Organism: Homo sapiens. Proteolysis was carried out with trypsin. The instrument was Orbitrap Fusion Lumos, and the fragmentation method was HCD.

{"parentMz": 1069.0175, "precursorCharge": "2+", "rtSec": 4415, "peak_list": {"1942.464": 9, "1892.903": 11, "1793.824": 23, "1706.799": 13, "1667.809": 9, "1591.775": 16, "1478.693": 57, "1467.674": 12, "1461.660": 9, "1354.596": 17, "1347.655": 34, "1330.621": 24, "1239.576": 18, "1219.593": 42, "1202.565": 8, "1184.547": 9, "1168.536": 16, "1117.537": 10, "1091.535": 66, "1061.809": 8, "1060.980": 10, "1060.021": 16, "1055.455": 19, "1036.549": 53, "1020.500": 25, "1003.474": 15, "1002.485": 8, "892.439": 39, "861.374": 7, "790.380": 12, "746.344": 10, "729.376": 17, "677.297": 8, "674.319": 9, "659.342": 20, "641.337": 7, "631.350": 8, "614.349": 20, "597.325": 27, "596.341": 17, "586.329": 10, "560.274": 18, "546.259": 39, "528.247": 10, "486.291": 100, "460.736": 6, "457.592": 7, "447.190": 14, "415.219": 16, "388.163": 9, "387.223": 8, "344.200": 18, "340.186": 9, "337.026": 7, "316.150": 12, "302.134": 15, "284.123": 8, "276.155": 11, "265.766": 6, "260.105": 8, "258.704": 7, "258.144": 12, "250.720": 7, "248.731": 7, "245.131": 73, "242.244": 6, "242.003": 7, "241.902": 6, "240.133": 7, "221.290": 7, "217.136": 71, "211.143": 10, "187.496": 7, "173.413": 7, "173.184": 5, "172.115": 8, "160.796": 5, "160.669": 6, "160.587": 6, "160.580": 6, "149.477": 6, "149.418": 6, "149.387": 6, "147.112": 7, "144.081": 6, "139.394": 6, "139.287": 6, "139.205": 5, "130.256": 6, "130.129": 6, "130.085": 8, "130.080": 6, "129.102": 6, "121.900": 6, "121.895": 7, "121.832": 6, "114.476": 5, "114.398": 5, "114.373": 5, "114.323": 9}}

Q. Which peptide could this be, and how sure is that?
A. MIVSDIMQQAQYDQPLEK [99%]

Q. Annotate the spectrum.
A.
y1-H2O	129.10
y1-NH3	130.09
y1	147.11
int(PL)	211.14
a2	217.14
b2	245.13
y2-H2O	258.14
int(MQ)	260.11
y2	276.16
int(VSD-H2O)	284.12
int(VSD)	302.13
int(SDI)	316.15
int(PLE)	340.19
b3	344.20
int(MQQ)	388.16
int(IVSD)	415.22
int(SDIM)	447.19
y4	486.29
b5-H2O	528.25
b5	546.26
y5-H2O	596.34
y5-NH3	597.33
y5	614.35
a6	631.35
b6-H2O	641.34
b6	659.34
y6	729.38
b7	790.38
y7	892.44
y8-H2O	1002.49
y8-NH3	1003.47
y8	1020.50
prec-H2O 2+	1060.02
y9	1091.54
b10	1117.54
y10-NH3	1202.57
y10	1219.59
y11-NH3	1330.62
y11	1347.66
y12-NH3	1461.66
y12	1478.69
y13	1591.78
y14	1706.80
y15	1793.82
y16	1892.90

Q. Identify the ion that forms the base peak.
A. The annotation at m/z 486.291 is y4, which stands for the last 4 residues (PLEK), charge 1+.